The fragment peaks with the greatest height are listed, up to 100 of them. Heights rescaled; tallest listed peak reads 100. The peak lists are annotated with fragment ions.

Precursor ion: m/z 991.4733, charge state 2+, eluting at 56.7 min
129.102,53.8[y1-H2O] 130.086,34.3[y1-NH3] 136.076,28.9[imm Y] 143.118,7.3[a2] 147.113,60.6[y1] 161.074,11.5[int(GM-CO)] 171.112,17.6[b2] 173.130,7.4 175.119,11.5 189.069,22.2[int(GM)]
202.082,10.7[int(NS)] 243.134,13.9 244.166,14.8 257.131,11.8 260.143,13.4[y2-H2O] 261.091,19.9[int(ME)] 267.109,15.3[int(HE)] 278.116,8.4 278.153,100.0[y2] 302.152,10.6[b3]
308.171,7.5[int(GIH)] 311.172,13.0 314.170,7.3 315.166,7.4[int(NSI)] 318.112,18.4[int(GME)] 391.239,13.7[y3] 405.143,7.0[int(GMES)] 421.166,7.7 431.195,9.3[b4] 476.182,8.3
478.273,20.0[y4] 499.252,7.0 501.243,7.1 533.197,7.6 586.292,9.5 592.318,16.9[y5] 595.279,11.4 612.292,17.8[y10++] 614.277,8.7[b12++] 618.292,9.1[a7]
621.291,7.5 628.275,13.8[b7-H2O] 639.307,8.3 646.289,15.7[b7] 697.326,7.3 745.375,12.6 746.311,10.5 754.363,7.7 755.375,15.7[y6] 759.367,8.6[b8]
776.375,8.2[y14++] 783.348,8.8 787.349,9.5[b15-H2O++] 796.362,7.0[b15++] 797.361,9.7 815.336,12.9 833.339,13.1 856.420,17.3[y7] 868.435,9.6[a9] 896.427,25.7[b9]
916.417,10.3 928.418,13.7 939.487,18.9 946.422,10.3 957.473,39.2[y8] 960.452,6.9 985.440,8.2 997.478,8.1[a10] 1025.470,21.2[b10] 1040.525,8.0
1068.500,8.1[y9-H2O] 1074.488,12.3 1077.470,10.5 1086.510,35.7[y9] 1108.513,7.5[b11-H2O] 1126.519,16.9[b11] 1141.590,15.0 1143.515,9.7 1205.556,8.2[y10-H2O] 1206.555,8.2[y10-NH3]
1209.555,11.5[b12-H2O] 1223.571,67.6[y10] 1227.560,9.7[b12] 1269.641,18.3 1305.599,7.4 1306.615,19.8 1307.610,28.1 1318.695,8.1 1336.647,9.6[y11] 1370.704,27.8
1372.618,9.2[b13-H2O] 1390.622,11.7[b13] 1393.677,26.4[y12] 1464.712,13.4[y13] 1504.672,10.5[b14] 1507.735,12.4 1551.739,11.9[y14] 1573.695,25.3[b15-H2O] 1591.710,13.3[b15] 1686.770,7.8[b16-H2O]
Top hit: IGMESAGIHETTYNSIMK
Chance of being right: 0.99
Other candidates: none found
Precursor mass error: +1.8 ppm
Measured neutral mass: 1980.932 Da
Peptide ends: one end was not made by the enzyme
Order taken from the database: I1-G2

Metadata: The sample under study is from Mus musculus. Sample details: material: prostate; treatment: untreated; time: 8 weeks. Proteins were subjected to digestion with trypsin. Peptides were fragmented with HCD and the spectra were recorded on Q Exactive.